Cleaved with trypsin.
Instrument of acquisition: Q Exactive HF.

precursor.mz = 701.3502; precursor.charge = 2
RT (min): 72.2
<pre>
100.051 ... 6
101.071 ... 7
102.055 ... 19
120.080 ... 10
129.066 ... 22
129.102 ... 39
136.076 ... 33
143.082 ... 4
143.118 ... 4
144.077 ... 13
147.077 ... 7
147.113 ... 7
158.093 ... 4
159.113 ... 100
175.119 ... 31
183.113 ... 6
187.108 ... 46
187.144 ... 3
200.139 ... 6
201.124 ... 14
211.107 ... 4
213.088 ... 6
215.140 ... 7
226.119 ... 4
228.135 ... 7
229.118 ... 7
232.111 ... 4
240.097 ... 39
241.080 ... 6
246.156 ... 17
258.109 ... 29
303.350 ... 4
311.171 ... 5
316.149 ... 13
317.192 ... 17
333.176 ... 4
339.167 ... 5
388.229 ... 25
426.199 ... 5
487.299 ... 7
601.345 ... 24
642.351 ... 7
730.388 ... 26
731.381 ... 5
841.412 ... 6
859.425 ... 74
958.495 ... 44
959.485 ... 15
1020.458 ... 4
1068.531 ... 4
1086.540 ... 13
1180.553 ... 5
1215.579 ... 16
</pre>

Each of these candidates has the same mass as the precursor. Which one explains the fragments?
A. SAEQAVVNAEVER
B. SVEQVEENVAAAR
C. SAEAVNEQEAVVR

Answer: B

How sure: confident, 99%
Explained peaks: 175.12 y1; 246.16 y2; 317.19 y3; 388.23 y4; 487.30 y5; 601.35 y6; 730.39 y7; 859.43 y8; 958.50 y9; 187.11 b2; 316.15 b3; 158.09 y1-NH3; 841.41 y8-H2O; 426.20 b4-H2O; 159.11 a2; 143.08 internal AA; 200.14 internal QV-CO; 201.12 internal VE-CO; 211.11 internal VE-H2O; 228.14 internal QV; 229.12 internal VE; 240.10 internal EQ-H2O; 258.11 internal EQ; 101.07 immonium Q; 102.06 immonium E